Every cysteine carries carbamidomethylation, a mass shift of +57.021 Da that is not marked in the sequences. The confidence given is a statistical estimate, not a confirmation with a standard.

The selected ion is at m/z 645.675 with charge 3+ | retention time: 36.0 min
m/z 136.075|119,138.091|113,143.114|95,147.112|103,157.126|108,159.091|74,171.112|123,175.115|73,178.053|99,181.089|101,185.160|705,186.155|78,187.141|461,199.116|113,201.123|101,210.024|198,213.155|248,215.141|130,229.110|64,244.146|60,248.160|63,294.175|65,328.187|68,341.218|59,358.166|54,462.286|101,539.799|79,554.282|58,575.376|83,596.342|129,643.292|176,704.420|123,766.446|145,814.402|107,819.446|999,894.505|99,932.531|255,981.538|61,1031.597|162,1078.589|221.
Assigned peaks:
m/z 187.141: a2+
m/z 1078.589: y11+
m/z 643.292: internal PTLSED
m/z 766.446: y7+
m/z 215.141: b2+
m/z 596.342: y5+
m/z 136.075: immonium Y
m/z 147.112: y1+
m/z 894.505: y9+
m/z 539.799: y11++
m/z 981.538: y10+
Interpretation: TLPTLSEDPSGAGITGYKK [very likely]
PTMs: none
Formula: C85H139N21O30
Calculated mass: 1933.9997 Da
Matched intensity: 27%
Backbone bonds with an ion: 7 of 18
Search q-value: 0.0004
Taxon: Mus musculus
Precursor neutral mass: 1934.003 Da

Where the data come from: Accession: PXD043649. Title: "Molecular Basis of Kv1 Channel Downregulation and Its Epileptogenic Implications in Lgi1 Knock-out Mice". Derived from Mus musculus. Brain homogenate, CHAPS-solubilised, anti-Kv1.2 immunoprecipitation; proteins stacked in gel, reduced, alkylated, trypsin/LysC digested; nanoLC (Ultimate 3000) on Q Exactive. Recorded for this sample: extract: anti-Kv1.2 immunoprecipitate (CHAPS-solubilised). Protease: trypsin. The experiment used Q Exactive as its mass spectrometer.